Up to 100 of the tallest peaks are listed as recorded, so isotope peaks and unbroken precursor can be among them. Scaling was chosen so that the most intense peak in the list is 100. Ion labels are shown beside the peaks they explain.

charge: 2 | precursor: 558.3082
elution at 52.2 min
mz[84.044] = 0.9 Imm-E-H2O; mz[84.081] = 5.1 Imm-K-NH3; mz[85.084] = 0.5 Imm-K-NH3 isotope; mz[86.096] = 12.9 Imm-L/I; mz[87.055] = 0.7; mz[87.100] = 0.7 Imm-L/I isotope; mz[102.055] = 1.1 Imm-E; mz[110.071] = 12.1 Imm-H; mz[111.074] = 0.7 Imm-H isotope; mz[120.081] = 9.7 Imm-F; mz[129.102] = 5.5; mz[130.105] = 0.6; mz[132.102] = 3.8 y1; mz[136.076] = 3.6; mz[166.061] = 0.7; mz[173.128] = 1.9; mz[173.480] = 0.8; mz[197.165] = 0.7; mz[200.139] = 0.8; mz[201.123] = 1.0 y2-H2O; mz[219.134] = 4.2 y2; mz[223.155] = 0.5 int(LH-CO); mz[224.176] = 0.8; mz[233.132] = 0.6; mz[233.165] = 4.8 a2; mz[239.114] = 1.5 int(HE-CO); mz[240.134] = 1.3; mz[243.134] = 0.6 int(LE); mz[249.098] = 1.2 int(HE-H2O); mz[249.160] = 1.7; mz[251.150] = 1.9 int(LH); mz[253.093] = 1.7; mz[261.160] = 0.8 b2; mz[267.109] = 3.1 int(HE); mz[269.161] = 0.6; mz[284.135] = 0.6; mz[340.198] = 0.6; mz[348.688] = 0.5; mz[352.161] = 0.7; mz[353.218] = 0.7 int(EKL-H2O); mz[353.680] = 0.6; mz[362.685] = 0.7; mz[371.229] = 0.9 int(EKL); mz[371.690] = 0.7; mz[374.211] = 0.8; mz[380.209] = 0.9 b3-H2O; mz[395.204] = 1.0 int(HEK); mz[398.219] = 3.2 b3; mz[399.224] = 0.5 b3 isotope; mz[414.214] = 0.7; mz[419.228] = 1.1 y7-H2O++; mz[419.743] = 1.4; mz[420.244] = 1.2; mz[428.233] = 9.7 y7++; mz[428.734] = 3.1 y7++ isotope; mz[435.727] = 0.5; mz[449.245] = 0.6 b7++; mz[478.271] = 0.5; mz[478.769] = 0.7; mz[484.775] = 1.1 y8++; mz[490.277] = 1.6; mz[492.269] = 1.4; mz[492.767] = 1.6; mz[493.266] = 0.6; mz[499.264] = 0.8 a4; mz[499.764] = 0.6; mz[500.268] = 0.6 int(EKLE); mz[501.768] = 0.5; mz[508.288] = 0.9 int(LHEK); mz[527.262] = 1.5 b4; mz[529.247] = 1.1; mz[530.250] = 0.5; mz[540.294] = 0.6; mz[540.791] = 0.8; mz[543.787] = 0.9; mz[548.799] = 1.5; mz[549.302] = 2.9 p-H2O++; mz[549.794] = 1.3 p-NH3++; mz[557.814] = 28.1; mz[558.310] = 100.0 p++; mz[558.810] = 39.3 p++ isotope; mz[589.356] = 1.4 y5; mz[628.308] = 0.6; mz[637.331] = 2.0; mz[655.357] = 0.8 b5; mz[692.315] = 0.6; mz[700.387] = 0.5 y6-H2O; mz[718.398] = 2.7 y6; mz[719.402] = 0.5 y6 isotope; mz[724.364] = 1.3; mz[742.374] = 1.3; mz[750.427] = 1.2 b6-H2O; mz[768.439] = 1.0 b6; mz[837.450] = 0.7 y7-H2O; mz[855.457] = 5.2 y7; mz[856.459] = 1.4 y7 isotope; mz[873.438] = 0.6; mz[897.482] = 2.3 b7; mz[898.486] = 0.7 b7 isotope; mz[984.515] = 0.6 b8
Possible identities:
1) FLHEKLESL (prob. 99%)
Calculated mass: 1114.6023 Da; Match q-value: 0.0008; From protein: Ras GTPase-activating protein 1 (RASA1, P20936); Residues: 760-768; Species: Homo sapiens; Measured neutral mass: 1114.602 Da

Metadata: Organism: Homo sapiens. The sample: run type: fraction series; strain: SK-N-MC expressing HLA-A*02:01; material: cells; health: Ewing sarcoma; treatment: interferon gamma; dose: 100 IU/mL; time: 24 h; extract: HLA class I peptides (bb7.2 immunoprecipitation); fraction: 10. Digestion protocol: none (no protease). MS/MS on Orbitrap Fusion, fragmentation by HCD.